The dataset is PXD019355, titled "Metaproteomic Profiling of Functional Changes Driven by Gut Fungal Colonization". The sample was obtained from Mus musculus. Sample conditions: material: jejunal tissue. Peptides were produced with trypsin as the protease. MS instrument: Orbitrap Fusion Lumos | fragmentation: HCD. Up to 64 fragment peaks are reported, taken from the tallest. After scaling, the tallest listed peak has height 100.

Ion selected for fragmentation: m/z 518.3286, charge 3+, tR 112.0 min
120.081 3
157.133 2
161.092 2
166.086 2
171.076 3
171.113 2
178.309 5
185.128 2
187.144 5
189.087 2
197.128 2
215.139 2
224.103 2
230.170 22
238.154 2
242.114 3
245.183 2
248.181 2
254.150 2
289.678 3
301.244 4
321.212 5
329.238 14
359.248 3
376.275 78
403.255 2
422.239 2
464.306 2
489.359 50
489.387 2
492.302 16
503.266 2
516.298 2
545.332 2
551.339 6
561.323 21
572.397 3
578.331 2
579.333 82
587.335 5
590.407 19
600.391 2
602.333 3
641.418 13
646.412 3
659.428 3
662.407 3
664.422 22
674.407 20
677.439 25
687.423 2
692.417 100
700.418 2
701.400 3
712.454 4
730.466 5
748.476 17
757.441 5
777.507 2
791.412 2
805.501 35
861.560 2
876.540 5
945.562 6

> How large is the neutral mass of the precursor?
The calculation (m/z − 1.00728) × 3 returns 1551.964 Da.

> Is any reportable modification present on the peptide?
Yes, record a TMT 6/10/11-plex tag on the N-terminus and a TMT 6/10/11-plex tag on K10.

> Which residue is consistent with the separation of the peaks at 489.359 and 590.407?
Difference 101.048, in line with threonine (T) (residue mass 101.048).

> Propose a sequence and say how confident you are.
{"[TMT6plex]-VYSILASTLK[TMT6plex]": "99%"}

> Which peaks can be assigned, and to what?
LA-CO internal (157.133); ST-CO internal (161.092); ST-H2O internal (171.076); LA internal (185.128); TL-CO internal (187.144); ST internal (189.087); TL-H2O internal (197.128); TL internal (215.139); whole tag (230.170); y2^2+ (245.183); a1 (301.244); b1 (329.238); y1-NH3 (359.248); y1 (376.275); a2 (464.306); y2 (489.359); b2 (492.302); a3 (551.339); b3-H2O (561.323); y3-H2O (572.397); b3 (579.333); y3 (590.407); y4-H2O (659.428); a4 (664.422); b4-H2O (674.407); y4 (677.439); b4 (692.417); y5-H2O (730.466); y5 (748.476); a5 (777.507); b5 (805.501); y6 (861.560); b6 (876.540); b7-H2O (945.562)

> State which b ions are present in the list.
b1, b2, b3, b4, b5 and b6.

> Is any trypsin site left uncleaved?
No, none.

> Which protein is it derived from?
WD repeat-containing protein 1 (Wdr1, O88342), residues 471 to 480.